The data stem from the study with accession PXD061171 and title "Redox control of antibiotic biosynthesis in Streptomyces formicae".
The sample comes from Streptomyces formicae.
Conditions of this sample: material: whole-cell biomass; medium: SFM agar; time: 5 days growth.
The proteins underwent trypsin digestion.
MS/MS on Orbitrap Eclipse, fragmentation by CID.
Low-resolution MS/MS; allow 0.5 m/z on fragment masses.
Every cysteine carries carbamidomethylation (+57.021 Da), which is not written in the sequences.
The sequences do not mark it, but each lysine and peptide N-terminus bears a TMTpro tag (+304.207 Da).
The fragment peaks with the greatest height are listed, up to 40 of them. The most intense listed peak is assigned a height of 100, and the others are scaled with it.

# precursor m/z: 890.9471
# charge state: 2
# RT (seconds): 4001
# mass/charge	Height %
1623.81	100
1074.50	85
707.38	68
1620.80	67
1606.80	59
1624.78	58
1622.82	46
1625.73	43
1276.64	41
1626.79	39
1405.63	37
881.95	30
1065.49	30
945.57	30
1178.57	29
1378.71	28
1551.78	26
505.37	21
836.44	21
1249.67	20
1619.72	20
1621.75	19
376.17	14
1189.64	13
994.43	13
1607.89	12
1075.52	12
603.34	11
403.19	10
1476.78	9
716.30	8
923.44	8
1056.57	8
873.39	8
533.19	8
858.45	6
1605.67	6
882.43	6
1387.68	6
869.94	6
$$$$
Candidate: AESDESAALAELDR - very strong, 99%
Molecular formula: C67[13C]7H122N18[15N]2O30 | Monoisotopic mass: 1779.8811 Da | Explained intensity: 57% | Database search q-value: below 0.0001 | Taxon: Streptomyces formicae | Order not shown by the fragments: L12-D13
Identified fragments: 1074.50 = y10, 707.38 = b4, 1606.80 = b13, 1276.64 = y12, 1405.63 = y13, 881.95 = precursor-H2O 2+, 1065.49 = b8, 945.57 = y9, 1178.57 = b9, 1378.71 = b11, 505.37 = b2, 836.44 = b5, 1249.67 = b10, 376.17 = b1, 1189.64 = y11, 994.43 = b7, 1607.89 = b13 iso1, 1075.52 = y10 iso1, 603.34 = y5, 403.19 = y3, 716.30 = y6, 923.44 = b6, 1056.57 = y10-H2O, 858.45 = y8, 1387.68 = y13-H2O